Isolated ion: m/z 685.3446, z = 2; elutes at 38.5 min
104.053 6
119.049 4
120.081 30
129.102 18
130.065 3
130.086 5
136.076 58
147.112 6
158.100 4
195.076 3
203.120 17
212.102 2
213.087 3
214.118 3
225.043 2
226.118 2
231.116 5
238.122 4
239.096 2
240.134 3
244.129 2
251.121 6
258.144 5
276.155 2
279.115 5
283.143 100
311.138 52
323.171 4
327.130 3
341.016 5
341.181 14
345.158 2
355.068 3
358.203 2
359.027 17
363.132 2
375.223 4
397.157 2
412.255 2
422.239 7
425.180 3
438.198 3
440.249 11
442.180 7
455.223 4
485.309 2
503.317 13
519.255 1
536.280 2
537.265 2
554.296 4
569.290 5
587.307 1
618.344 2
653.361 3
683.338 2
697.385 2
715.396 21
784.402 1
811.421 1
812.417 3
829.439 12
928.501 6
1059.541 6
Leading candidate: YFMVNPDKVEK (0.99)
Precursor error: -0.1 ppm
Bonds covered: 9 of 10
Source protein: 2-oxoisovalerate dehydrogenase subunit beta (bfmBAB, A0A0B6AMB3)
Protein positions: 309-319
Protein's organism: Priestia megaterium
Precursor neutral mass: 1368.675 Da
Annotation:
104.053 6 immonium M
119.049 4 n/a
120.081 30 immonium F
129.102 18 y1-H2O
130.065 3 n/a
130.086 5 y1-NH3
136.076 58 immonium Y
147.112 6 y1
158.100 4 n/a
195.076 3 n/a
203.120 17 int MV-CO
212.102 2 int NP
213.087 3 int PD
214.118 3 int VN
225.043 2 n/a
226.118 2 n/a
231.116 5 int MV
238.122 4 n/a
239.096 2 n/a
240.134 3 n/a
244.129 2 int DK
251.121 6 int FM-CO
258.144 5 y2-H2O
276.155 2 y2
279.115 5 int FM
283.143 100 a2
311.138 52 b2
323.171 4 n/a
327.130 3 int NPD
341.016 5 n/a
341.181 14 int PDK
345.158 2 int MVN
355.068 3 n/a
358.203 2 y6++
359.027 17 n/a
363.132 2 n/a
375.223 4 y3
397.157 2 n/a
412.255 2 n/a
422.239 7 n/a
425.180 3 n/a
438.198 3 n/a
440.249 11 int PDKV
442.180 7 b3
455.223 4 int NPDK
485.309 2 y4-H2O
503.317 13 y4
519.255 1 n/a
536.280 2 n/a
537.265 2 n/a
554.296 4 n/a
569.290 5 int PDKVE
587.307 1 n/a
618.344 2 y5
653.361 3 n/a
683.338 2 n/a
697.385 2 y6-H2O
715.396 21 y6
784.402 1 n/a
811.421 1 y7-H2O
812.417 3 y7-NH3
829.439 12 y7
928.501 6 y8
1059.541 6 y9

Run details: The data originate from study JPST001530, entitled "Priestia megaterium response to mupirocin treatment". The biological source of the sample is Priestia megaterium NBRC 15308 = ATCC 14581. Sample conditions: strain: NBRC 15308 (ATCC 14581). Protease: trypsin. Acquisition was done on Q Exactive.